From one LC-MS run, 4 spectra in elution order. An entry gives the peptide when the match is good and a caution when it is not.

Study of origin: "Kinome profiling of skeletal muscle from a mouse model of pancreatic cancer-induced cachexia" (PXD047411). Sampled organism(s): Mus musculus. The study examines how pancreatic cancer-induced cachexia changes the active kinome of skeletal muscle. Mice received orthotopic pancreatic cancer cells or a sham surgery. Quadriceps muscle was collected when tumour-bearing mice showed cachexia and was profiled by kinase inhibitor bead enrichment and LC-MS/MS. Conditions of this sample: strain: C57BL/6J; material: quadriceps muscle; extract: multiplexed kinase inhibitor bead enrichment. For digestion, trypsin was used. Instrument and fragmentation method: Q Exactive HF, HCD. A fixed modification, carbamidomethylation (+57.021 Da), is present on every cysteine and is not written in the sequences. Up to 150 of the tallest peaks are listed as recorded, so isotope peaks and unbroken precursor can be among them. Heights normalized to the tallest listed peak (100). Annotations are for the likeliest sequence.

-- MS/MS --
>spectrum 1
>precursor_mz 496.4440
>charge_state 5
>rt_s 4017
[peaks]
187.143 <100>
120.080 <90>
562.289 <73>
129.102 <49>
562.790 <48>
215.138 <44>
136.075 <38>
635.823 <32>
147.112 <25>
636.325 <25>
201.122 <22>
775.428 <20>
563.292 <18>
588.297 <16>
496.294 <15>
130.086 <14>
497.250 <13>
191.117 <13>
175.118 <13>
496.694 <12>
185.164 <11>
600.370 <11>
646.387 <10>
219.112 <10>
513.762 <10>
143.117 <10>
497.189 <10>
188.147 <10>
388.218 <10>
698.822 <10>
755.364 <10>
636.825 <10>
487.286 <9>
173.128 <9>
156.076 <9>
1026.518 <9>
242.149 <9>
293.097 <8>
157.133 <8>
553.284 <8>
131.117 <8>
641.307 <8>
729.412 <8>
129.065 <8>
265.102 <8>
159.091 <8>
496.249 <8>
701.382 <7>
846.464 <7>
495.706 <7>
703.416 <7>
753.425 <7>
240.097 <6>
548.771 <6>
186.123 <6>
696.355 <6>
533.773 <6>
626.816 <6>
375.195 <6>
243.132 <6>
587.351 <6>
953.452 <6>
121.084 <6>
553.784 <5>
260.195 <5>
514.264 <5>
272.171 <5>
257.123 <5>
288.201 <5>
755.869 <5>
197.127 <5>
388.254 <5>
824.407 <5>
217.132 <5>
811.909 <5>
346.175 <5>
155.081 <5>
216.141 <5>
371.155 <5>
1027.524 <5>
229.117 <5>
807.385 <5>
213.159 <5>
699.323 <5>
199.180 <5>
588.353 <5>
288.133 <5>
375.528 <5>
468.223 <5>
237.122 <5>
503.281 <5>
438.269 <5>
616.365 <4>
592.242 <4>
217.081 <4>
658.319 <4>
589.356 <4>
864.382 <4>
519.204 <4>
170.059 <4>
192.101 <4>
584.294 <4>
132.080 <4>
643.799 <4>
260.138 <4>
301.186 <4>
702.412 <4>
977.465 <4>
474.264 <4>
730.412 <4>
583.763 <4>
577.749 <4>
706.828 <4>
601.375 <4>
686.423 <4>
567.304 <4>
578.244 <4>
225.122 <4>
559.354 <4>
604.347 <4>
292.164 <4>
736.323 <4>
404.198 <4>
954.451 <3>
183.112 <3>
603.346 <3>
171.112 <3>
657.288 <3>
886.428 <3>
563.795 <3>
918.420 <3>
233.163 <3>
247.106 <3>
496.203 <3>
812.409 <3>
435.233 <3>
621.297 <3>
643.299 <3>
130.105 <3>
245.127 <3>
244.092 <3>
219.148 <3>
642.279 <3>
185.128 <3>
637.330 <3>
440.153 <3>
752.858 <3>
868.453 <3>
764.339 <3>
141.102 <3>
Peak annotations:
120.08	Imm-F
129.10	y(1)-H2O
136.08	Imm-Y
147.11	y(1)
130.09	y(1)-NH3
242.15	b(2)
696.36	y(5)
533.77	y(8)^2
953.45	y(7)
121.08	Imm-F 13C
824.41	y(6)
807.39	y(6)-NH3
468.22	y(7)-H2O^2
438.27	y(3)
519.20	FN(-nh3)HH internal
583.76	b(9)^2
706.83	b(11)^2
567.30	y(4)
225.12	b(2)-NH3
404.20	y(6)-NH3^2
954.45	y(7) 13C
657.29	b(10)^2
130.11	y(1)-H2O 13C
Potential peptides:
#1 LQQFFN(-nh3)HHMFVLEQEEYKK - about even
#2 LQQ(-nh3)FFNHHMFVLEQEEYKK - less likely
Localization is not certain.

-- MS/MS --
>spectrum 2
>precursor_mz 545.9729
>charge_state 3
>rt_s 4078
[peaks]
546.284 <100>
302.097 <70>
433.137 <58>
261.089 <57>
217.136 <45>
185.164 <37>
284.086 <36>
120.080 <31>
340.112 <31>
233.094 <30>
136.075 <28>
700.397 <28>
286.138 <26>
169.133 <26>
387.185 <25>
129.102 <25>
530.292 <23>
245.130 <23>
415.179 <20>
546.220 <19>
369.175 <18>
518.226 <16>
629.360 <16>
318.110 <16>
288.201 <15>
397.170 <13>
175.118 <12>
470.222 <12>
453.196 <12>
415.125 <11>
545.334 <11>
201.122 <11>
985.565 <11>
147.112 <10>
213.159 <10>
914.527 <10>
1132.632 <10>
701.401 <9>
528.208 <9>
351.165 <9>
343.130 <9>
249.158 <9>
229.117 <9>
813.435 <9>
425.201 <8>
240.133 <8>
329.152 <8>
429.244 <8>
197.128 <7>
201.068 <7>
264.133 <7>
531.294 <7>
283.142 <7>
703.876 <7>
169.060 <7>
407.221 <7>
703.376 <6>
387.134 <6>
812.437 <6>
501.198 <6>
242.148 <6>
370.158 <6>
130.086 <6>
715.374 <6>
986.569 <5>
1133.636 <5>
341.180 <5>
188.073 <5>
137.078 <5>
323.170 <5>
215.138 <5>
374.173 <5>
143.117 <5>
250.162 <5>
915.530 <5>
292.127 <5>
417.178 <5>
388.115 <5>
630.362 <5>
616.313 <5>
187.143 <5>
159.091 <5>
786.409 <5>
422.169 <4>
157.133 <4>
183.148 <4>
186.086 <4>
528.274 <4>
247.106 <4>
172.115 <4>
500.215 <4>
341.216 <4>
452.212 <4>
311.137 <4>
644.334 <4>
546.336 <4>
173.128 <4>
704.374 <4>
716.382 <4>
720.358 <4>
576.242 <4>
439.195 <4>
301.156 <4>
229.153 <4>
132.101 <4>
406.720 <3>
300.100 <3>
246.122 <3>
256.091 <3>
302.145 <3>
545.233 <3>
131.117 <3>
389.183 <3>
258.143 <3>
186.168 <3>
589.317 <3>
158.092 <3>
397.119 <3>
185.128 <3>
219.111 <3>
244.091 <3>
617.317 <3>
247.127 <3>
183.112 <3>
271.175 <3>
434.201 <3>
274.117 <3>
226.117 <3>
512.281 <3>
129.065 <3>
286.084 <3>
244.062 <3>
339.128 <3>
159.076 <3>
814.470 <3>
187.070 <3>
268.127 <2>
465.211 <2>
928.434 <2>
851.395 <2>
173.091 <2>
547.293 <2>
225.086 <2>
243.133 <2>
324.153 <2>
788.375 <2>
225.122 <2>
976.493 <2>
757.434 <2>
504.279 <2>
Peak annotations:
185.16	a(2)
120.08	Imm-F
136.08	Imm-Y
700.40	y(7)
129.10	y(1)-H2O
530.29	y(5)
629.36	y(6)
985.57	y(10)
147.11	y(1)
213.16	b(2)
914.53	y(9)
1132.63	y(11)
701.40	y(7) 13C
240.13	VTG-H2O internal
429.24	y(4)
531.29	y(5) 13C
703.88	y(13)-H2O^2 13C
703.38	y(13)-H2O^2
130.09	y(1)-NH3
986.57	y(10) 13C
1133.64	y(11) 13C
137.08	Imm-Y 13C
915.53	y(9) 13C
630.36	y(6) 13C
341.22	b(3)
704.37	y(13)-H2O^2 13C2
439.20	QYF internal
256.09	TGD(-h2o) internal
258.14	VTG internal
186.17	a(2) 13C
512.28	y(5)-H2O
504.28	b(4)
Potential peptides:
#1 VIQYFATIAVTGD(-h2o)KK - more likely than not
#2 VIQYFATIAVT(-h2o)GDKK - less likely
Localization is not certain.

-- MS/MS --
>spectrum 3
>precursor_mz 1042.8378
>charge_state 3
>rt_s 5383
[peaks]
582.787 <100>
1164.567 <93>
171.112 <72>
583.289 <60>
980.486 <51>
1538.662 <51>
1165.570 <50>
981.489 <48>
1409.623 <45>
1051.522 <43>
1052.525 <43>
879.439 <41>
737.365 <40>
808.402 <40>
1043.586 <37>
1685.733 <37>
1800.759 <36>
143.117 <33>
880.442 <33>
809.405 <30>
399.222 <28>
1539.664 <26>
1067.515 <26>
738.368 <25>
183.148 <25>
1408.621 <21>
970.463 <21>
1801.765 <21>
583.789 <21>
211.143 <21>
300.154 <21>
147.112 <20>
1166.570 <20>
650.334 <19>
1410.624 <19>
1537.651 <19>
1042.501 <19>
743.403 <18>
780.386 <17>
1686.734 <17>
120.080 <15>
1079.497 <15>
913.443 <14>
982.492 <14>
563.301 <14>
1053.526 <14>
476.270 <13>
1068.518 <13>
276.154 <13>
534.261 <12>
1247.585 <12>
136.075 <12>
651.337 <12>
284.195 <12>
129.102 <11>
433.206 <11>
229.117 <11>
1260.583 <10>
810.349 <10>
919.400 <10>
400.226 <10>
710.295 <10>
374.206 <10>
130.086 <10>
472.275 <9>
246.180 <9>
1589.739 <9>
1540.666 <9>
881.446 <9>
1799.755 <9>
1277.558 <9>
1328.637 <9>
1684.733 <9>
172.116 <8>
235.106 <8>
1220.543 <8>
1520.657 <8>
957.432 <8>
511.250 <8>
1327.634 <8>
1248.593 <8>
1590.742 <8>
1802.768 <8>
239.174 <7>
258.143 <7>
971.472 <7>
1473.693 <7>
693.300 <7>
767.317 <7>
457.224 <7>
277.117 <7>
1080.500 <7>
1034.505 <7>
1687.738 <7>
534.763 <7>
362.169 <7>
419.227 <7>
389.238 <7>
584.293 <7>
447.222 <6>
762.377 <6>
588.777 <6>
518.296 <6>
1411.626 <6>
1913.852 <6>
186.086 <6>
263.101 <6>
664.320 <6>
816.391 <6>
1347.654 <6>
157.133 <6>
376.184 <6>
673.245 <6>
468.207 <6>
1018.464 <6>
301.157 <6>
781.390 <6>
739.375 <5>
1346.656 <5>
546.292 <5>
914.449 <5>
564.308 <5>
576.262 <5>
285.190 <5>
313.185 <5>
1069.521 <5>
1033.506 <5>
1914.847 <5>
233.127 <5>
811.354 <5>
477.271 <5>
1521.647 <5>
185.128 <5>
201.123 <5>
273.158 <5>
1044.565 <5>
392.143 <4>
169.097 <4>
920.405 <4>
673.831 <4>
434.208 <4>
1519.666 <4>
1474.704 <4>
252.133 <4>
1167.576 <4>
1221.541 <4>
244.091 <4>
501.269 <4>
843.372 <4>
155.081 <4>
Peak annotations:
582.79	y(11)^2
1164.57	y(11)
583.29	y(11)^2 13C
1165.57	y(11) 13C
1067.52	y(10)
970.46	y(9)
583.79	y(11)^2 13C2
147.11	y(1)
1166.57	y(11) 13C2
780.39	b(9)
1079.50	b(12)
913.44	y(8)
1068.52	y(10) 13C
534.26	y(10)^2
1247.59	b(14)
136.08	Imm-Y
129.10	y(1)-H2O
374.21	PIY internal
130.09	y(1)-NH3
472.28	y(4)
246.18	y(2)
1589.74	b(18)
1328.64	b(15)-H2O
511.25	PAVAGD internal
1327.63	y(12)
1248.59	b(14) 13C
1590.74	b(18) 13C
971.47	y(9) 13C
457.22	y(8)^2
1080.50	b(12) 13C
534.76	y(10)^2 13C
584.29	y(11)^2 13C3
762.38	b(9)-H2O
664.32	y(12)^2
816.39	y(7)
1347.65	b(15) 13C
468.21	PSDPA internal
781.39	b(9) 13C
1346.66	b(15)
914.45	y(8) 13C
285.19	a(4)
313.19	b(4)
1069.52	y(10) 13C2
252.13	GPP internal
1167.58	y(11) 13C3
244.09	AGD internal
Potential peptides:
#1 AAGIGPPSEPSDPAVAGDPIYPPGPPSCPEVK - highly likely
Elemental formula: C139H212N34O46S
Precursor mass error: -3.2 ppm
Order not fixed by the main ion series: A1-I4, G5-E9, P10-D12, P13-A14, A16-D18, P19-I20, P26-C28, P29-E30

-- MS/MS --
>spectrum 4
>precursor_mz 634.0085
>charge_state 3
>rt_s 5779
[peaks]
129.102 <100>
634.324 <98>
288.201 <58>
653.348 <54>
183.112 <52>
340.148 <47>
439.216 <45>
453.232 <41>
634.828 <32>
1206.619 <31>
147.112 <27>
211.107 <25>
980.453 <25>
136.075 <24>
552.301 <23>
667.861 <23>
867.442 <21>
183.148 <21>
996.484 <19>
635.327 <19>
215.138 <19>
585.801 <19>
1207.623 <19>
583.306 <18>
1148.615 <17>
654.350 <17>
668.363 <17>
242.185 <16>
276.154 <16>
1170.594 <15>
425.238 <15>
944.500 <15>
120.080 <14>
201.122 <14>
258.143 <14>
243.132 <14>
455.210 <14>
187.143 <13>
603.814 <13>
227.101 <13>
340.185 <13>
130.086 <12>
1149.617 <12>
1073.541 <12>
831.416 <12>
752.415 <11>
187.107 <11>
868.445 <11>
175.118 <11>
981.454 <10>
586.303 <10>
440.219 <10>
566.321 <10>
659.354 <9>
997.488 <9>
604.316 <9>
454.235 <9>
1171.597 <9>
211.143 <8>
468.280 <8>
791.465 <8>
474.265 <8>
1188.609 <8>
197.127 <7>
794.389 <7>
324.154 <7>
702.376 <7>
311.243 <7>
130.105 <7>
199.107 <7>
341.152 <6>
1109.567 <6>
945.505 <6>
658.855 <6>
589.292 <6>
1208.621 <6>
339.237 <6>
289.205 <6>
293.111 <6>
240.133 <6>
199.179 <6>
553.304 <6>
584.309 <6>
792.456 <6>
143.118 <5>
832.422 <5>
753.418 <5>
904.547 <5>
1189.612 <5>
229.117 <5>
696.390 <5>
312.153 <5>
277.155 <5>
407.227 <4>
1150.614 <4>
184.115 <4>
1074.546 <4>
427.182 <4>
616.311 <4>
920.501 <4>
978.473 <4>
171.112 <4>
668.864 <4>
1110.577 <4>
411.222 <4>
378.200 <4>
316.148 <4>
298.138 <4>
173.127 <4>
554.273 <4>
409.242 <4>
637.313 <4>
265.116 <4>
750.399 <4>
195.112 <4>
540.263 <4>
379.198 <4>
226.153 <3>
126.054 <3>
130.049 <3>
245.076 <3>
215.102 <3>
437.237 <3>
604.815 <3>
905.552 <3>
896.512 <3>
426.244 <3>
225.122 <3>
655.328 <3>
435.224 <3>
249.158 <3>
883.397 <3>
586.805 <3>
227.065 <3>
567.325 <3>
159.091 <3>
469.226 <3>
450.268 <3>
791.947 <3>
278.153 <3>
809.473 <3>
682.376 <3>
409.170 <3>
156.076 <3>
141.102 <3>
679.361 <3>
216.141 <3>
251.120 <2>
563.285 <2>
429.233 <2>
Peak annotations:
129.10	y(1)-H2O
653.35	y(5)
340.15	b(3)
439.22	y(3)
453.23	b(4)
1206.62	y(10)
147.11	y(1)
211.11	b(2)-H2O
136.08	Imm-Y
552.30	y(4)
667.86	y(11)^2
867.44	y(7)
183.15	PI-CO internal
996.48	y(8)
215.14	TI internal
1207.62	y(10) 13C
1148.62	b(10)
654.35	y(5) 13C
668.36	y(11)^2 13C
242.19	LK internal
276.15	y(2)
425.24	a(4)
201.12	a(2)
258.14	y(2)-H2O
243.13	IE internal
455.21	PIED internal
187.14	TI-CO internal
603.81	y(10)^2
340.19	PIE internal
130.09	y(1)-NH3
1149.62	b(10) 13C
752.42	y(6)
187.11	DV-CO internal
868.45	y(7) 13C
440.22	y(3) 13C
566.32	b(5)
659.35	y(11)-NH3^2
997.49	y(8) 13C
604.32	y(10)^2 13C
454.24	b(4) 13C
211.14	PI internal
468.28	KPIE internal
791.47	b(7)
1188.61	y(10)-H2O
197.13	E(-h2o)L-CO internal
130.11	y(1)-H2O 13C
341.15	b(3) 13C
1109.57	y(9)
658.86	y(11)-H2O^2
1208.62	y(10) 13C2
339.24	LKP internal
293.11	YE internal
553.30	y(4) 13C
753.42	y(6) 13C
904.55	b(8)
1189.61	y(10)-H2O 13C
229.12	b(2)
312.15	a(3)
277.16	IY internal
1150.61	b(10) 13C2
978.47	y(8)-H2O
668.86	y(11)^2 13C2
1110.58	y(9) 13C
378.20	TIY internal
316.15	DVT internal
298.14	DVT-H2O internal
265.12	YE-CO internal
226.15	KP internal
245.08	ED internal
215.10	DV internal
604.82	y(10)^2 13C2
905.55	b(8) 13C
426.24	a(4) 13C
225.12	E(-h2o)L internal
655.33	PIEDVT internal
435.22	b(4)-H2O
249.16	IY-CO internal
227.07	ED-H2O internal
567.33	b(5) 13C
216.14	TI internal 13C
429.23	DVTI internal
Potential peptides:
#1 EVE(-h2o)LLKPIEDVTIYEK - highly likely
Elemental formula: C88H142N18O28
Precursor mass error: -10.7 ppm
Order not fixed by the main ion series: E1-V2